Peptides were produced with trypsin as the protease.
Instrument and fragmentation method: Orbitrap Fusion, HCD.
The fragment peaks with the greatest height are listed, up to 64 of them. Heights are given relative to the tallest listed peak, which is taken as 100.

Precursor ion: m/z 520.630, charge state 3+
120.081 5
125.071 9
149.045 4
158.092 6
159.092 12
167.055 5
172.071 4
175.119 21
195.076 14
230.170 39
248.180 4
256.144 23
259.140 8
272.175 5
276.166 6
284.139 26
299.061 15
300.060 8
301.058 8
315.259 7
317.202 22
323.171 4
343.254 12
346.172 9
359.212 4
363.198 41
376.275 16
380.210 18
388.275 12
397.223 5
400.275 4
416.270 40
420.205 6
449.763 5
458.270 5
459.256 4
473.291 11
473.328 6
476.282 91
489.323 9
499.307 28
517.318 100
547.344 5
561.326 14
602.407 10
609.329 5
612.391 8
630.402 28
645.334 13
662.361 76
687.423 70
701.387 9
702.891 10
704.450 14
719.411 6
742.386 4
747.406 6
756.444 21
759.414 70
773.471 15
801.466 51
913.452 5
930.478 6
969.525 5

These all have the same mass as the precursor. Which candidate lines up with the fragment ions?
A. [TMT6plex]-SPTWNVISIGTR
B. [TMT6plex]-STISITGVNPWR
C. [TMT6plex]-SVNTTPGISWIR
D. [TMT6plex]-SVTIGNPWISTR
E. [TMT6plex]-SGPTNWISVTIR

[TMT6plex]-SVTIGNPWISTR, option D. In terms of matched b and y ions, the counts are 4 for A, 2 for B, 3 for C, 14 for D and 2 for E.

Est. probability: 0.99
Explained peaks:
175.119  y1
276.166  y2
363.198  y3
476.282  y4
662.361  y5
759.414  y6
380.210  y6^2
930.478  y8
317.202  b1
416.270  b2
517.318  b3
630.402  b4
687.423  b5
801.466  b6
158.092  y1-NH3
259.140  y2-NH3
346.172  y3-NH3
458.270  y4-H2O
459.256  y4-NH3
645.334  y5-NH3
323.171  y5-NH3^2
742.386  y6-NH3
913.452  y8-NH3
499.307  b3-H2O
612.391  b4-H2O
388.275  a2
489.323  a3
602.407  a4
773.471  a6
172.071  int. GN
256.144  int. PW-CO
284.139  int. PW
397.223  int. PWI
159.092  immonium W
230.170  intact tag